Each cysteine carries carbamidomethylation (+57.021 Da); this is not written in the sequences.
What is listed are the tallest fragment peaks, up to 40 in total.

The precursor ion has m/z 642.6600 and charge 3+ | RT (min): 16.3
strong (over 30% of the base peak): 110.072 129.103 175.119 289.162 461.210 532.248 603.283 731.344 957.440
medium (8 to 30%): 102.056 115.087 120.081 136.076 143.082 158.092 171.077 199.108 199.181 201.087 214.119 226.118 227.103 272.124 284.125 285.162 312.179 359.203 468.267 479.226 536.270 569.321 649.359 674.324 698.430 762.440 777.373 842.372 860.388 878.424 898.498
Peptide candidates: {"LKTAAAAAAEAPEGAAAGDGGR": 0.98}
Chemical formula: C79H132N26O30; Error: -1.1 ppm; From protein: Oxytocin receptor (OXTR, P30559); Protein positions: 233-254; Observed mass: 1924.958 Da; Order not shown by the fragments: L1-E10, G18-D19
Peak assignments: 731.344 [y9] | 289.162 [y3] | 175.119 [y1] | 957.440 [y11] | 603.283 [y7] | 532.248 [y6] | 461.210 [y5] | 860.388 [y10] | 227.103 [internal PE] | 199.108 [internal PE-CO] | 479.226 [y11^2] | 284.125 [internal PEG] | 115.087 [internal AA-CO] | 102.056 [imm. E] | 143.082 [internal AA] | 674.324 [y8] | 201.087 [internal AE] | 272.124 [internal AAE] | 898.498 [b10] | 158.092 [y1-NH3] | 842.372 [y10-H2O] | 214.119 [internal AAA]

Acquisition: The specimen is from Homo sapiens. Experimental condition: material: primary fibroblasts; treatment: untreated control; extract: cytoplasmic fraction; method: LC-MS/MS data-dependent, Q Exactive, label-free. Digestion enzyme: trypsin. The data were collected using HCD fragmentation.